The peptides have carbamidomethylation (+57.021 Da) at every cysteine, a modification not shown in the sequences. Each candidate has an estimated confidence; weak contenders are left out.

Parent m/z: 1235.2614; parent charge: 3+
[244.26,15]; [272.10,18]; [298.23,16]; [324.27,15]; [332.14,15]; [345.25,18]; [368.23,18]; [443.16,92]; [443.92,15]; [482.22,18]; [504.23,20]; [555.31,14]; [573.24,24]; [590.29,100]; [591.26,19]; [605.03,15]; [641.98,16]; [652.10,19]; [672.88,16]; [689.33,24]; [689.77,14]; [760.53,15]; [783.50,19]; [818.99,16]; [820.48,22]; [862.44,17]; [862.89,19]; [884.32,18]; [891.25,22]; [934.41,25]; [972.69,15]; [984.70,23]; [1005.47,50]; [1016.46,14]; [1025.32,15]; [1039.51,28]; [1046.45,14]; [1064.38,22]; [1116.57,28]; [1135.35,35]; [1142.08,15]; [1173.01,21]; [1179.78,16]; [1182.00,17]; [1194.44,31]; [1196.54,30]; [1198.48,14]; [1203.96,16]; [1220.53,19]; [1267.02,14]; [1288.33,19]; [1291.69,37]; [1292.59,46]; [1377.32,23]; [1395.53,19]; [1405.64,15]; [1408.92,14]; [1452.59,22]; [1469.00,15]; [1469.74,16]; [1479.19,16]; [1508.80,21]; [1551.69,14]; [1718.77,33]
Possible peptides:
1. TSRPTTASFDATTGLFSGTSPSELGTQANMVFPNGR, 0.90
Modifications: none
Share of listed intensity explained: 39%
Bond coverage: 11 of 35
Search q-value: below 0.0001
Source protein: Uncharacterized protein (Tery_4120, Q10X96)
Organism: Trichodesmium erythraeum
Precursor neutral mass: 3702.762 Da
Residues the ladder does not order: T1-T5, T6-D10, T12-F16, S17-L24, G25-Q27, P33-R36
Ions assigned:
272.10: b5(2+)
345.25: y6(2+) or b3
443.16: y4
573.24: y5-NH3
590.29: y5
591.26: y5 13C
689.33: y6
820.48: y7
934.41: y8
1005.47: y9
1016.46: y20-H2O(2+)
1025.32: y20(2+)
1046.45: b10-H2O
1064.38: b10
1116.57: y10-NH3
1135.35: b11
1291.69: y12

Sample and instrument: The sample comes from Trichodesmium erythraeum IMS101. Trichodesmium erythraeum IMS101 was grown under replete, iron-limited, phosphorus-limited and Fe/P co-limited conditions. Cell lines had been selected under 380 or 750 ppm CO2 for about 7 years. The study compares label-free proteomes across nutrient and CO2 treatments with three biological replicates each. Recorded for this sample: strain: IMS101. Digest: trypsin. Measured on Orbitrap Fusion. The fragment scans are low resolution (about ±0.5 m/z).